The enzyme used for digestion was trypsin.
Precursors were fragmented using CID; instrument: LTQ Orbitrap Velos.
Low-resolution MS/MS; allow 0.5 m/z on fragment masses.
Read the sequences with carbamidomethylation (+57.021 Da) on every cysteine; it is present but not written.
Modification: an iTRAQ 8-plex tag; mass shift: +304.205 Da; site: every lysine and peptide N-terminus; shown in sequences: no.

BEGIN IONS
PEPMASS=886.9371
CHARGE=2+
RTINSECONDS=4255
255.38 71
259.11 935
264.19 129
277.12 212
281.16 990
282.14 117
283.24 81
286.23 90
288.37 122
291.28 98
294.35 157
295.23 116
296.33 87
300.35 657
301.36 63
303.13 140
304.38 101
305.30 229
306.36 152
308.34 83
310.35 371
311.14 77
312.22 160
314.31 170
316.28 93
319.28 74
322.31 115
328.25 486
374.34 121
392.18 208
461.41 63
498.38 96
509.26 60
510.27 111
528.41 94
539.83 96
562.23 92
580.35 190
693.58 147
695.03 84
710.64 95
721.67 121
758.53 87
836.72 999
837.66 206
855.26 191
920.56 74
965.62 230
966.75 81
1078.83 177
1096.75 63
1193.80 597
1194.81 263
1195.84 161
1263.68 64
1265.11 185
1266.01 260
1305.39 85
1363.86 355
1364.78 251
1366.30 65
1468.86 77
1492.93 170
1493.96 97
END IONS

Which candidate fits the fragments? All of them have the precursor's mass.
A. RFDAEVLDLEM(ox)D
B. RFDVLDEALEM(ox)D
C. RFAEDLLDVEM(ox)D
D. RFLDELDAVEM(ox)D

D

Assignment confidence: very strong, 99%
Identified fragments:
| m/z | ion |
|---|---|
| 281.16 | y2 +M(ox)D |
| 509.26 | y4 +VE |
| 580.35 | y5 +A |
| 461.41 | b1 +R |
| 721.67 | b3 +FL |
| 836.72 | b4 +D |
| 965.62 | b5 +E |
| 1078.83 | b6 +L |
| 1193.80 | b7 +D |
| 1363.86 | b9 +AV |
| 1492.93 | b10 +E |
| 264.19 | y2-NH3 |
| 392.18 | y3-H2O |
| 920.56 | y8-NH3 |
| 693.58 | a3 |
| 837.66 | b4 iso1 |
| 966.75 | b5 iso1 |
| 1194.81 | b7 iso1 |
| 1364.78 | b9 iso1 |
| 1493.96 | b10 iso1 |